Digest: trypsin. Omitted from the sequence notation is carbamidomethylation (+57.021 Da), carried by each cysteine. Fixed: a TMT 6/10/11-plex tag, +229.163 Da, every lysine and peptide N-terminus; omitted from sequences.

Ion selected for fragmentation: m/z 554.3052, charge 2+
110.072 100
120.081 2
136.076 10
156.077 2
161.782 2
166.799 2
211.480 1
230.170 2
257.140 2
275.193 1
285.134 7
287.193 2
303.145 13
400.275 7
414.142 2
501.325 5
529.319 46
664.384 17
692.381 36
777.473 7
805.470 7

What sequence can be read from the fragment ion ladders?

Since the precursor at m/z 554.3052 has charge 2+, its neutral mass is 1106.596 Da.

Series: b; read from: N-terminus; start: a proton (1.007):
b1 287.193: +286.186 = G with the terminal +229.16
b2 400.275: +113.082 = L/I
b3 529.319: +129.044 = E
b4 692.381: +163.062 = Y
b5 805.470: +113.089 = L/I
(MH+ - H2O) less the final b ion: 284.12 = a mass that would fit F + H

Partial sequence: GLEYL<284.12>. Any L could be I.

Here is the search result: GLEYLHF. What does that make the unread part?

Gap 284.12 -> HF (284.127)
Whole peptide: calculated 1106.596 Da, measured 1106.596.

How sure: 95%
Ions assigned:
- imm(H), 110.072
- b3, 529.319
- b4, 692.381
- a4, 664.384
- y2, 303.145
- imm(Y), 136.076
- a5, 777.473
- y2-18, 285.134
- b2, 400.275
- b5, 805.470
- a3, 501.325
- imm(F), 120.081
- b1, 287.193
- tag ion, 230.170